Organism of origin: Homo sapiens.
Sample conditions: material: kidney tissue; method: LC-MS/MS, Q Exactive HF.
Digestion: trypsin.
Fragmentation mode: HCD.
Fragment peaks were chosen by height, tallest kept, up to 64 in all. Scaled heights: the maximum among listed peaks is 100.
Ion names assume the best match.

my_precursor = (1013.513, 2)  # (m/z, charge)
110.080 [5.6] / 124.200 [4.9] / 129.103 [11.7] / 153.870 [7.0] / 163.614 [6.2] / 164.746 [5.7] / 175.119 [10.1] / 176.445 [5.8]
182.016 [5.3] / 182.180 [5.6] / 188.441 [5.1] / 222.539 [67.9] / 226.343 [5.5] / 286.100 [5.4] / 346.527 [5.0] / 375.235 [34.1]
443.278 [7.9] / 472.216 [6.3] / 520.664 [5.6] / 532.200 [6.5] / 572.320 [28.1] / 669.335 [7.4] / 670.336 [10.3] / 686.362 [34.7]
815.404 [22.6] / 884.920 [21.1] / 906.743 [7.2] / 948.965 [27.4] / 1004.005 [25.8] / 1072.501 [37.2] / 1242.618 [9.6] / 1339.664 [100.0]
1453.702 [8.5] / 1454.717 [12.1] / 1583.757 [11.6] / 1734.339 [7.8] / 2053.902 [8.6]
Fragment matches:
ion	m/z
y1	175.119
y3	375.235
y7	815.404
y10	1072.501
y12	1242.618
y13	1339.664
y13^2+	670.336
y14	1453.702
y16^2+	884.920
y17^2+	948.965
b3	443.278
b4	572.320
b5	686.362
b5-NH3	669.335
parent-H2O^2+	1004.005
y14 isotope	1454.717
Assignment: KKWENPGLGAESHTDSLR via the M+1 peak (probable, 90%)
Species: Homo sapiens
Measured neutral mass: 2025.011 Da (M+1 peak)